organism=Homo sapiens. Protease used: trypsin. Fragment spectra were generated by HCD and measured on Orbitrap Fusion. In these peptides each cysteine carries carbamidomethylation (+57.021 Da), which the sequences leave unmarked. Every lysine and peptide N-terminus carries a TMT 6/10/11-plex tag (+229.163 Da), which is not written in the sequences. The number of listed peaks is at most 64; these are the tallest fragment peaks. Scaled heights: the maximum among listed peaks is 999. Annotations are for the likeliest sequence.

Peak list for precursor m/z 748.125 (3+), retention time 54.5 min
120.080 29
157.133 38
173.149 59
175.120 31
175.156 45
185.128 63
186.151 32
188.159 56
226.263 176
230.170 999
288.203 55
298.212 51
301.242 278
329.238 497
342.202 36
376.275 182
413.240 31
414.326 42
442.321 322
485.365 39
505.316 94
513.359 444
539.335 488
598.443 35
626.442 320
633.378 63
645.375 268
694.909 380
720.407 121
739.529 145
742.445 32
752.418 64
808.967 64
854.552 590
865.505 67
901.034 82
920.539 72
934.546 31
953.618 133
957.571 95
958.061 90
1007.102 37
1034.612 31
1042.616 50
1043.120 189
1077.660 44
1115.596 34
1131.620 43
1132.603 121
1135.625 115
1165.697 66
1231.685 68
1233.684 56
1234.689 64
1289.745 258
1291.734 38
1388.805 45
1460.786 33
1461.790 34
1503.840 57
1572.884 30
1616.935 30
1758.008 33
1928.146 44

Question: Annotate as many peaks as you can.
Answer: 376.28 [y1], 505.32 [y2], 633.38 [y3], 720.41 [y4], 1077.66 [y5], 539.34 [y5++], 1289.75 [y7], 645.38 [y7++], 1388.81 [y8], 694.91 [y8++], 1503.84 [y9], 752.42 [y9++], 1616.94 [y10], 808.97 [y10++], 865.51 [y11++], 901.03 [y12++], 957.57 [y13++], 329.24 [b1], 442.32 [b2], 513.36 [b3], 626.44 [b4], 739.53 [b5], 854.55 [b6], 953.62 [b7], 1165.70 [b9], 301.24 [a1], 414.33 [a2], 485.37 [a3], 598.44 [a4], 742.45 [p-NH3+++], 157.13 [int(LA-CO)], 185.13 [int(LA)], 298.21 [int(LAL)], 342.20 [int(LLD)], 413.24 [int(ALLD)], 230.17 [intact tag]

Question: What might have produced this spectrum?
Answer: VLALLDVPDKSQEK (near certain)

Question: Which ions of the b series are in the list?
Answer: b1, b2, b3, b4, b5, b6, b7 and b9.

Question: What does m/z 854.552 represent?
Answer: The peak at m/z 854.552 is assigned to b6, which represents the first 6 residues (VLALLD), charge 1+.

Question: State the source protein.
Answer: Golgi-resident adenosine 3',5'-bisphosphate 3'-phosphatase (BPNT2, Q9NX62), residues 273 to 286.